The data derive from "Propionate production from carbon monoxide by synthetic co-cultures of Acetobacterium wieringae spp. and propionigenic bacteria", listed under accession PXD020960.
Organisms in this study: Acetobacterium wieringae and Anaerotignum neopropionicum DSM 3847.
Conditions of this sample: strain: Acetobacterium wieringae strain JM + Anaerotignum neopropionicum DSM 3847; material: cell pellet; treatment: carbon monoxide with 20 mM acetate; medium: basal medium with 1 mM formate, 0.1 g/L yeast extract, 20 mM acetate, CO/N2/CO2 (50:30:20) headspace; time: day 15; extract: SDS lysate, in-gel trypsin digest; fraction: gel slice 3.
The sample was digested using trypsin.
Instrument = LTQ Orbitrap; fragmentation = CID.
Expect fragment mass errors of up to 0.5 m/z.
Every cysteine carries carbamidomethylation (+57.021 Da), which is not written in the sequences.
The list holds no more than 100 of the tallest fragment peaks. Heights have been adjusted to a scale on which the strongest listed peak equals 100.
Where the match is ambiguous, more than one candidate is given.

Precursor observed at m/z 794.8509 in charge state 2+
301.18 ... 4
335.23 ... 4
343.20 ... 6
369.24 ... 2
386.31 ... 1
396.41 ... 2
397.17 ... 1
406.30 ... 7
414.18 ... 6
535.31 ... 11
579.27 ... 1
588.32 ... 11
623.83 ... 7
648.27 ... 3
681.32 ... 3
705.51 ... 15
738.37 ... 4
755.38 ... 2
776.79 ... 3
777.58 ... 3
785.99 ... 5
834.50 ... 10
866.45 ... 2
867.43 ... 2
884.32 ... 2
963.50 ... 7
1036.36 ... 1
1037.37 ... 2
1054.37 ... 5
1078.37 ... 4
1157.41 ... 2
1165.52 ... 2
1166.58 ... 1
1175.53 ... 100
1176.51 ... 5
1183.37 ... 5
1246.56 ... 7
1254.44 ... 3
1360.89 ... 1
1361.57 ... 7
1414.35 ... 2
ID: INDAPDEEGLEACR (high, 99%)
Formula: C63H101N19O27S
Theoretical neutral mass: 1587.6835 Da
Precursor mass error: +2.4 ppm
Backbone bonds with an ion: 11 of 13
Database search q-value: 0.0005
Protein match: Flavodoxin (FXB42_15420, A0A5D0WIV0)
Measured neutral mass: 1587.687 Da
Assignments: 335.23 = y2, 343.20 = b3, 406.30 = y3, 414.18 = b4, 535.31 = y4, 588.32 = y10^2+, 623.83 = y11^2+, 648.27 = y5, 681.32 = y12^2+, 705.51 = y6, 755.38 = b7, 785.99 = precursor-H2O^2+, 834.50 = y7, 866.45 = b8-H2O, 884.32 = b8, 963.50 = y8, 1037.37 = b10-NH3, 1054.37 = b10, 1078.37 = y9, 1157.41 = y10-H2O, 1165.52 = b11-H2O, 1175.53 = y10, 1176.51 = y10 iso1, 1183.37 = b11, 1246.56 = y11, 1254.44 = b12, 1361.57 = y12